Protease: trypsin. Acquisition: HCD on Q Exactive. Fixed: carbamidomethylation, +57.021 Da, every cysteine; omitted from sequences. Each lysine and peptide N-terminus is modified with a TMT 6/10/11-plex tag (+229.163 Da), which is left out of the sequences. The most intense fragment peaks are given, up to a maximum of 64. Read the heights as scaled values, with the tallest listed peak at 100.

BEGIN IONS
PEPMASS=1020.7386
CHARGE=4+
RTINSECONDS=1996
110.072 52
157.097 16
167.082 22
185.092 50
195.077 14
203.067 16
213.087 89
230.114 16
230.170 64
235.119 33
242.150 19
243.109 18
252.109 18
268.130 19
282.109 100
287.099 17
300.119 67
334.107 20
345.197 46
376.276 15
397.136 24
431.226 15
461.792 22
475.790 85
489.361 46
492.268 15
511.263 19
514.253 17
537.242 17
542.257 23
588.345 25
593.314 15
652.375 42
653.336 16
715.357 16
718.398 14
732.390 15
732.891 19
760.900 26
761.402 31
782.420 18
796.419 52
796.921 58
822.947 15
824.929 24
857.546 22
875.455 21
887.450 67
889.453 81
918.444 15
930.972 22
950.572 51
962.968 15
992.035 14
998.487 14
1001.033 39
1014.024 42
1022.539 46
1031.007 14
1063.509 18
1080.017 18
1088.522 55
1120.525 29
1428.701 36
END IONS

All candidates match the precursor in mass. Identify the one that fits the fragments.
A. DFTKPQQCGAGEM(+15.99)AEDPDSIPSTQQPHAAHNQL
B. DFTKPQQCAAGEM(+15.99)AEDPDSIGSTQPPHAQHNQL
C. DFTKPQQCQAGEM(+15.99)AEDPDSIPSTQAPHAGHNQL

A
Compare the matched b and y ions: 19 for A, 9 for B and 11 for C.

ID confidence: 0.99
Ion assignments:
mz,ion
110.072,immonium H
230.170,cleaved tag
242.150,y2-H2O
282.109,internal-PDS-H2O
300.119,internal-PDS
334.107,internal-GEM(+15.99)
345.197,b1
475.790,b4²⁺
492.268,b2
511.263,y4
514.253,internal-PHAAH
542.257,internal-PSTQQ
588.345,b6²⁺
593.314,b3
652.375,b7²⁺
653.336,y6
732.390,b8²⁺
732.891,b8²⁺ iso1
760.900,b9²⁺
761.402,b9²⁺ iso1
796.419,b10²⁺
796.921,b10²⁺ iso1
824.929,b11²⁺
887.450,y8
889.453,b12²⁺
950.572,b4
962.968,b13²⁺
998.487,b14²⁺
1120.525,b16²⁺
1428.701,y13